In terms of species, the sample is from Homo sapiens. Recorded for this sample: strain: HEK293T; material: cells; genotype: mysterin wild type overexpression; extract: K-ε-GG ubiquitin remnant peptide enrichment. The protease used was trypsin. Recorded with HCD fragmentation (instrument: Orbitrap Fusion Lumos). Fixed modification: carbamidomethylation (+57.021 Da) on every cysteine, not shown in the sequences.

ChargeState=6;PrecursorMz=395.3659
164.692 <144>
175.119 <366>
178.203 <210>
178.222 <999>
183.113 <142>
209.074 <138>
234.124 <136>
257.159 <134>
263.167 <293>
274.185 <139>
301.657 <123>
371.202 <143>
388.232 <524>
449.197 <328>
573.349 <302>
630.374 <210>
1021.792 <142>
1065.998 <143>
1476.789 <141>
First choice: LNFSHGTHEYHAETIK[GG]NVR
ID confidence: 0.60
Runners-up: none of these - 0.40
Interpreted peaks: 388.23 y3, 175.12 y1, 630.37 y4, 371.20 y3-NH3, 274.19 y2, 257.16 y2-NH3